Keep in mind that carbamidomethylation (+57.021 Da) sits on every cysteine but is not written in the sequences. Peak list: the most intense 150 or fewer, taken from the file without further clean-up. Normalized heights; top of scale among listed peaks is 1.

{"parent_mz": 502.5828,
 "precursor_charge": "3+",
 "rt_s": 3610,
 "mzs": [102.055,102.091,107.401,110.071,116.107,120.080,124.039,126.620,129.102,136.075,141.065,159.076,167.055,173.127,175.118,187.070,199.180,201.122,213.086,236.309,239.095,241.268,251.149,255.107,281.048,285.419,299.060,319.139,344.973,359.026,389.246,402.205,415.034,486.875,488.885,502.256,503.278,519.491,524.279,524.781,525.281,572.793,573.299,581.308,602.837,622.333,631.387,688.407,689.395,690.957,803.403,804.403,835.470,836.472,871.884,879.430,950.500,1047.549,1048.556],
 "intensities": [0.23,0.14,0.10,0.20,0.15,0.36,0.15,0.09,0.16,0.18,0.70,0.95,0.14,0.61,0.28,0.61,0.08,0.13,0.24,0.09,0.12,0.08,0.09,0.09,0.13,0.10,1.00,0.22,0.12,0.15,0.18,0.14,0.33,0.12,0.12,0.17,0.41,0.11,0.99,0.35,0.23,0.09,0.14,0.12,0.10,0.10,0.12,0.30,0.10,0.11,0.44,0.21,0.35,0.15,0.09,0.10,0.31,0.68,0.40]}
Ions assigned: 175.118 is y1 | 389.246 is y3 | 631.387 is y4 | 688.407 is y5 | 835.470 is y6 | 950.500 is y7 | 1047.549 is y8 | 524.279 is y8^2 | 581.308 is y9^2 | 187.070 is b2 | 572.793 is y9-NH3^2 | 159.076 is a2 | 213.086 is PD internal | 102.055 is imm E | 120.080 is imm F | 524.781 is y8^2+i | 525.281 is y8^2+2i | 836.472 is y6+i | 1048.556 is y8+i
Match: GEASNPDFGK(+114.04)TIR
Confidence: 99%
Modifications: a diglycine remnant of ubiquitin on K10
Chemical formula: C63H100N20O23
Precursor mass error: -0.3 ppm
Share of listed intensity explained: 47%
Cleavages seen: 9 of 12
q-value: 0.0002
Species: Homo sapiens
Observed mass: 1504.727 Da
Residues whose order the peaks leave open: G1-E2, A3-S4, T11-I12

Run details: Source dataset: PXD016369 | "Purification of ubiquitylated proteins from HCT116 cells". Species of origin: Homo sapiens. Recorded for this sample: strain: HCT116; material: cells; health: colon carcinoma; treatment: untreated; dose: 0 M; time: 0 min; extract: di-Gly peptide enrichment of TUBE-captured ubiquitylated proteins. Protein digestion was performed with trypsin. These spectra were measured on Q Exactive.